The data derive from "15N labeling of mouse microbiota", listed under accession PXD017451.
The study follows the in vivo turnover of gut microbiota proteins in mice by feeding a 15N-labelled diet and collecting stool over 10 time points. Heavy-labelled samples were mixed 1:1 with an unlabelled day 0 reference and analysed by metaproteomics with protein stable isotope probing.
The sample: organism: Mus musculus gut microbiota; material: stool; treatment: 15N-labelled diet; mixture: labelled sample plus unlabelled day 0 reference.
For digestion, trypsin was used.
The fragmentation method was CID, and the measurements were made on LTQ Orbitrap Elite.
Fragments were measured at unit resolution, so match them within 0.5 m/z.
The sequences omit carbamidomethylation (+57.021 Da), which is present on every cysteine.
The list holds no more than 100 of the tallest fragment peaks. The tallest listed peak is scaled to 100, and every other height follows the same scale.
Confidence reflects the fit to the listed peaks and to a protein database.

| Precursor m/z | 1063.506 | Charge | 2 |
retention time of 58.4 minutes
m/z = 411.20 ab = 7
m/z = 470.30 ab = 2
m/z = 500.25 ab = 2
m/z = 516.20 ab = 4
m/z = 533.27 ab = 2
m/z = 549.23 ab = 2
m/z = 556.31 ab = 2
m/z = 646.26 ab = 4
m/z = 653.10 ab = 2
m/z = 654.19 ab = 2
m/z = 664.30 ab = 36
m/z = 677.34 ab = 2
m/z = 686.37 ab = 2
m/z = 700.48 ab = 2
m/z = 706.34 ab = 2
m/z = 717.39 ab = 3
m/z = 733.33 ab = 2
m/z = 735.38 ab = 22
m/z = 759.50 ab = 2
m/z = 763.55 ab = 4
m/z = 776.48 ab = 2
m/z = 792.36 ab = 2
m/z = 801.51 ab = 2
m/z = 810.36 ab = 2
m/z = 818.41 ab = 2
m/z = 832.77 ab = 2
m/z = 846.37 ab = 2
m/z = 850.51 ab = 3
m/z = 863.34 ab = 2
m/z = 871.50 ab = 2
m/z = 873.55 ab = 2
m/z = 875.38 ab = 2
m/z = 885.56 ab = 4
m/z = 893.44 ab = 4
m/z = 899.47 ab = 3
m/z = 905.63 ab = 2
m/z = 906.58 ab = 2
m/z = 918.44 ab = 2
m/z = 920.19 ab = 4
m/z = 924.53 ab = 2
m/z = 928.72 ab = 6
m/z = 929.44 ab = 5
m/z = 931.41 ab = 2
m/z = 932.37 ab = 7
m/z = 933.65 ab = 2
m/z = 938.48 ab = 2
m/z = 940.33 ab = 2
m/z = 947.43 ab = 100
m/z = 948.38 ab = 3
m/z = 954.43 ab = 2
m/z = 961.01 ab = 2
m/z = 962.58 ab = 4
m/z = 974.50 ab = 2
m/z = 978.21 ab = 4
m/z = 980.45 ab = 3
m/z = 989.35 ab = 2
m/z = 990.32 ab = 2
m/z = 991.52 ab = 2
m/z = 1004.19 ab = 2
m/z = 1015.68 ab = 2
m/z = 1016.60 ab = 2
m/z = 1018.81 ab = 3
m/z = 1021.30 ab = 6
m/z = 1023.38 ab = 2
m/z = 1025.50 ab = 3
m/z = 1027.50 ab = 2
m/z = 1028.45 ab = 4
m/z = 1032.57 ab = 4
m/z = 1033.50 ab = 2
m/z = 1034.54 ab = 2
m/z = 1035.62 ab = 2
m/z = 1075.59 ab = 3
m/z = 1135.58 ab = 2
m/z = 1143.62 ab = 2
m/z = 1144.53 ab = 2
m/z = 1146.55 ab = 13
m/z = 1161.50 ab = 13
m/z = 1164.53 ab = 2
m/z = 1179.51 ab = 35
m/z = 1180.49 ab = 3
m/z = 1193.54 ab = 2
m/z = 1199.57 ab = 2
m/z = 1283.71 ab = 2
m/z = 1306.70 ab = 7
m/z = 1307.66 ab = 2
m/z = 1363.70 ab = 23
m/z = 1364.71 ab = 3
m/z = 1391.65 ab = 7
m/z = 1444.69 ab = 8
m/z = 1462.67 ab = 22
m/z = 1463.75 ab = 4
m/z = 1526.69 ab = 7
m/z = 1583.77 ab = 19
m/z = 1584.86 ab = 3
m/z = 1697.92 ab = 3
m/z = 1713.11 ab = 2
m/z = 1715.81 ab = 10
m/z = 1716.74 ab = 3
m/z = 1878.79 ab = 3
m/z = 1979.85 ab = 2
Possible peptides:
  GIVSWGYGCAQPDAPGVYTK [99%]
Formula: C96H140N24O29S
Monoisotopic mass: 2124.9939 Da
Share of listed intensity explained: 69%
Cleavages seen: 13 of 19
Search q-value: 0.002
Precursor neutral mass: 2124.997 Da
Cleavage: one end was not made by the enzyme
Peak annotations:
- 411.20: y3 +YTK
- 664.30: y6 +PGV
- 735.38: y7 +A
- 850.51: y8 +D
- 947.43: y9 +P
- 1075.59: y10 +Q
- 1146.55: y11 +A
- 1306.70: y12 +C
- 1363.70: y13 +G
- 1526.69: y14 +Y
- 1583.77: y15 +G
- 885.56: y16²⁺ +W
- 980.45: b9
- 1179.51: b11 +AQ
- 1391.65: b13 +PD
- 1462.67: b14 +A
- 1715.81: b17 +PGV
- 1878.79: b18 +Y
- 717.39: y7-H2O
- 929.44: y9-H2O
- 1161.50: b11-H2O
- 1444.69: b14-H2O
- 1697.92: b17-H2O
- 948.38: y9 iso1
- 1180.49: b11 iso1
- 1307.66: y12 iso1
- 1364.71: y13 iso1
- 1463.75: b14 iso1
- 1584.86: y15 iso1
- 1716.74: b17 iso1